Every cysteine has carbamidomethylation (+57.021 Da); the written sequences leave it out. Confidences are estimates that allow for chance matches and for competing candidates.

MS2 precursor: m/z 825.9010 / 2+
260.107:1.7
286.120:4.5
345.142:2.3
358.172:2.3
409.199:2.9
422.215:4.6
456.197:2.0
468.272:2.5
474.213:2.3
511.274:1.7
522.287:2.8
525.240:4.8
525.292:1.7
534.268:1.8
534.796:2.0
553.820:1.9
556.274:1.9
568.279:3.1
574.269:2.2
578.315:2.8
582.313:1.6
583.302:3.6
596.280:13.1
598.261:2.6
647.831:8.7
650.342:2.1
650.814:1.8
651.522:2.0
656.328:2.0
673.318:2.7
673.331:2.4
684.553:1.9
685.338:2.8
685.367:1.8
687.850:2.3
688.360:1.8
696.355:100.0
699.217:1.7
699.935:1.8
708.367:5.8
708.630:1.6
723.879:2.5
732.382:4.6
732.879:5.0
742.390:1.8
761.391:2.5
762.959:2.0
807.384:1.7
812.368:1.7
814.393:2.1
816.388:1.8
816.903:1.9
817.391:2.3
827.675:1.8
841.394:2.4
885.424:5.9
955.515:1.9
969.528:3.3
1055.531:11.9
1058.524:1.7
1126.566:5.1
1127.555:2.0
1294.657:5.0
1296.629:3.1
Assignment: MGAPPAAGLAEYLFDK
Reliability: near certain
Mods: none
Chemical formula: C76H115N17O22S
Calculated mass: 1649.8123 Da
Precursor mass error: -15.1 ppm
Bond coverage: 8 of 15
Labelled peaks: y13++ 696.355, b7 596.280, y9 1055.531, y12++ 647.831, y7 885.424, y10 1126.566, y12 1294.657, b6 525.240, y3 409.199, y4 522.287, y13-NH3++ 687.850, parent-NH3++ 817.391, y6 814.393, parent-H2O++ 816.903, b3 260.107

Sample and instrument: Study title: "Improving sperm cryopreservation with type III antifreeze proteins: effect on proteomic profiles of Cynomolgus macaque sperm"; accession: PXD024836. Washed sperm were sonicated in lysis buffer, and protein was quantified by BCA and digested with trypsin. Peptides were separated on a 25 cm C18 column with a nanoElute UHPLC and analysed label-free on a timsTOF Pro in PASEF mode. Sample details: organism: Macaca fascicularis; material: sperm. Proteins were cut into peptides with trypsin. Data acquired on timsTOF Pro.